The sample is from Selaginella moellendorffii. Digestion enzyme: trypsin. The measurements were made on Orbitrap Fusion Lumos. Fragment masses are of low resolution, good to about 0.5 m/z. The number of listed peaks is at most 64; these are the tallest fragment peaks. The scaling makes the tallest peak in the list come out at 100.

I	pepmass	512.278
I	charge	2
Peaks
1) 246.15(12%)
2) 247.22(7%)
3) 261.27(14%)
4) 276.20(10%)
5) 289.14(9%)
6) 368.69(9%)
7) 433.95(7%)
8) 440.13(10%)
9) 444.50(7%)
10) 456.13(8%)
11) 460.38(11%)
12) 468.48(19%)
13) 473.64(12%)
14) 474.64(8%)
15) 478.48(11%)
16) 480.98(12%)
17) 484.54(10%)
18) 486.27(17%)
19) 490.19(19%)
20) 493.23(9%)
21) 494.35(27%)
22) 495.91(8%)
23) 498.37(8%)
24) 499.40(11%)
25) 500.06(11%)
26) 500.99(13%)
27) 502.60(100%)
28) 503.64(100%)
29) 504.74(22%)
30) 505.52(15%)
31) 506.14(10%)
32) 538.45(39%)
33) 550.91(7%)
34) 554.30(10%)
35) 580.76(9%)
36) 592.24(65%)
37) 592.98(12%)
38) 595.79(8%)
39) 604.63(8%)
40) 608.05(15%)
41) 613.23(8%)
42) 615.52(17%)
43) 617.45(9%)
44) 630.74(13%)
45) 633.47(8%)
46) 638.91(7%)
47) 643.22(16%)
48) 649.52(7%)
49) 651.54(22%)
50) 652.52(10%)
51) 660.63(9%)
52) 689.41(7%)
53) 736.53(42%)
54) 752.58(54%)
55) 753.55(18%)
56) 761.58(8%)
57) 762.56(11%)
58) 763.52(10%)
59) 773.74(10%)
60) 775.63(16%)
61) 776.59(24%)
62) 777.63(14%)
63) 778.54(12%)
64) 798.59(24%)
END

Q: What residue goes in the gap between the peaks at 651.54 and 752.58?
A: Gap of 101.04 observed, consistent with residue mass 101.05 for threonine (T).

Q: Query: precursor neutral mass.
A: First m/z − 1.00728, then × 2: 1022.541 Da.

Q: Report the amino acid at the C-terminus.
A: Arginine (R)

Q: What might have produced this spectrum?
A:
* TGITLFDTR, 0.99

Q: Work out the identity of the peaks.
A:
prec-18^2	503.64
y6	752.58
y4	538.45
y5	651.54
b5-18	468.48
y6 13C	753.55
b6-18	615.52
y2	276.20
y5 13C	652.52

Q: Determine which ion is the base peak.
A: m/z 503.64 corresponds to prec-18^2, i.e. the whole peptide after loss of water.

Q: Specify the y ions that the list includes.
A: y2, y4, y5 and y6.

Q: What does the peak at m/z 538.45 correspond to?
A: m/z: 538.45 | Ion: y4 | Description: the last 4 residues (FDTR), charge 1+

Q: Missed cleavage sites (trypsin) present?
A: No.